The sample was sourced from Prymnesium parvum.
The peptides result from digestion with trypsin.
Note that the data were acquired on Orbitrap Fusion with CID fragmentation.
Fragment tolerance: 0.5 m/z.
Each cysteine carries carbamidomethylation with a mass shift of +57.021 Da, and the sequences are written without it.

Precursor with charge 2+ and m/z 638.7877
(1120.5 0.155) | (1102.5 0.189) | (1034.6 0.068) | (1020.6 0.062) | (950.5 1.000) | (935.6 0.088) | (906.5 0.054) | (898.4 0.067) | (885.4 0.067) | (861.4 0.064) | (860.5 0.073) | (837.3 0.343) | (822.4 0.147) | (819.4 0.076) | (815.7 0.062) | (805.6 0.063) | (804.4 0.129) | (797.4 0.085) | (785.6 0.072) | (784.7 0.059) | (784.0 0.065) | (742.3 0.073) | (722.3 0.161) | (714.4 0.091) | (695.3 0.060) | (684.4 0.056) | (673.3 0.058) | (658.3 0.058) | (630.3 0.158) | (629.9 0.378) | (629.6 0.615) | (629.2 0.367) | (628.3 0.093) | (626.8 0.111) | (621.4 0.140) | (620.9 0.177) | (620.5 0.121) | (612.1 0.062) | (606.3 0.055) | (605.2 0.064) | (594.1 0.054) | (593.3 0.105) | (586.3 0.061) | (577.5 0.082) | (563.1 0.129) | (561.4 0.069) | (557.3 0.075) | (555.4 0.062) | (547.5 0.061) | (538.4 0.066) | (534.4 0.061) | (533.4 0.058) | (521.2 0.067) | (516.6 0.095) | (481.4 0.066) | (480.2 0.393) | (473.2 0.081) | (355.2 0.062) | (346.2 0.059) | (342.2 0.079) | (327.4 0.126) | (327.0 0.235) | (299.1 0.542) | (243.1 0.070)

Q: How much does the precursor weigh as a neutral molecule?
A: It comes to 1275.561 Da, via (m/z − 1.00728) × 2.

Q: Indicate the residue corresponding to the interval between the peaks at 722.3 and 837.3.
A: Spacing 115.0 -> aspartate (D), residue mass 115.0.

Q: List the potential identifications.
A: YYLDELGEM(ox)K
Estimated probability: 0.99
Alternative assignments: -

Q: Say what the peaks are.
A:
a2: 299.1
b2: 327.0
y4: 480.2
b4: 555.4
y9++: 557.3
y5: 593.3
y5 iso1: 594.1
precursor-H2O++: 629.6
b5: 684.4
y6: 722.3
b6: 797.4
y7-H2O: 819.4
y7: 837.3
y8: 950.5
a9: 1102.5

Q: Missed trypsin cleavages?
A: No site was missed.

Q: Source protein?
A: Transmembrane protein 242 (AB1Y20_000920, A0AB34K6A3), residues 181 to 190.

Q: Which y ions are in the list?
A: y4, y5, y6, y7, y8 and y9.